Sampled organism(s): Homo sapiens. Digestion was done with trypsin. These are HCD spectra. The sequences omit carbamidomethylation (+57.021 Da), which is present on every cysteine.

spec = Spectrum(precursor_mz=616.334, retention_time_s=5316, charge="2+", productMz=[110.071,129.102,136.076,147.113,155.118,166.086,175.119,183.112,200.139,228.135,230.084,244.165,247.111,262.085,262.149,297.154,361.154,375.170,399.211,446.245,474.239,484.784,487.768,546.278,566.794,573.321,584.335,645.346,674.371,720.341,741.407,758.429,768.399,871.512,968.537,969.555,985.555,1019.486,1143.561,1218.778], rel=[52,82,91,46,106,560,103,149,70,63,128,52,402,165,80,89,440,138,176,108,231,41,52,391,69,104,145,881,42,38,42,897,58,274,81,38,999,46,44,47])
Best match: VM(+15.99)NLIVFHSR
Assignment confidence: confident, 99%
Modifications: oxidation on M2; Formula: C55H90N16O14S; Cleavages seen: 9 of 9; From protein: Nck-associated protein 1-like (NCKAP1L, P55160); Residues: 514-523; Species: Homo sapiens; Order not fixed by the main ion series: none
Ion assignments:
y8: 985.555
y6: 758.429
y5: 645.346
b3: 361.154
b2: 247.111
y4: 546.278
y7: 871.512
b4: 474.239
y3: 399.211
internal M(+15.99)N: 262.085
b2-CH4SO: 183.112
p-CH4SO^2+: 584.335
internal M(+15.99)NL: 375.170
a4: 446.245
y1: 175.119
b3-CH4SO: 297.154
y8-NH3: 968.537
y2: 262.149
internal NL-CO: 200.139
y9^2+: 566.794
internal NL: 228.135
H immonium: 110.071
y6-NH3: 741.407